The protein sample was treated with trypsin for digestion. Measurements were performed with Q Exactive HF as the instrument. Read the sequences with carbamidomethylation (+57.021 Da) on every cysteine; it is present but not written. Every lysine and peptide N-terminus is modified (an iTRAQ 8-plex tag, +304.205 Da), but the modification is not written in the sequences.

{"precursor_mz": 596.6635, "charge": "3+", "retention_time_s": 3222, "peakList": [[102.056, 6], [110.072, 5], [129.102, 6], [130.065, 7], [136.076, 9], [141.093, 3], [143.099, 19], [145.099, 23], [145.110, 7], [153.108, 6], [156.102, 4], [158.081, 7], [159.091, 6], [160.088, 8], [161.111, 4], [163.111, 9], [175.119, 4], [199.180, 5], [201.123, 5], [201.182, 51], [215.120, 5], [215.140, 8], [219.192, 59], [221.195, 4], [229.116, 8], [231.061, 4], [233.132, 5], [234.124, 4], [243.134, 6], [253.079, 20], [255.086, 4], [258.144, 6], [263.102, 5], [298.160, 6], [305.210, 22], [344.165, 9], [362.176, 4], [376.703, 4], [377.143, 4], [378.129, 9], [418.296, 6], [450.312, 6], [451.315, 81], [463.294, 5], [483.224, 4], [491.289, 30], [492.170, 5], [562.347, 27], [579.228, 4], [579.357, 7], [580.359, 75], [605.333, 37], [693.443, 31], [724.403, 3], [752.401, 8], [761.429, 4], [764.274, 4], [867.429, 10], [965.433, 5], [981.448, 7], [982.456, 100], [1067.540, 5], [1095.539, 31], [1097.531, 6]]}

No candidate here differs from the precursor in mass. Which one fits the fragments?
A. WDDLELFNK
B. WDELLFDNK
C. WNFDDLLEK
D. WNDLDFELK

Select C (WNFDDLLEK). Compare the matched b and y ions: 2 for A, 2 for B, 9 for C and 5 for D.

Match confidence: secure
Fragment annotation: 102.06 is immonium E | 159.09 is immonium W | 201.12 is int DL-CO | 215.14 is int LE-CO | 229.12 is int DL | 231.06 is int DD | 243.13 is int LE | 263.10 is int FD | 305.21 is whole tag | 377.14 is int NFD | 378.13 is int FDD | 451.32 is y1 | 463.29 is a1 | 491.29 is b1 | 492.17 is int NFDD | 562.35 is y2-H2O | 580.36 is y2 | 605.33 is b2 | 693.44 is y3 | 724.40 is a3 | 752.40 is b3 | 867.43 is b4 | 965.43 is b5-NH3 | 982.46 is b5 | 1067.54 is a6 | 1095.54 is b6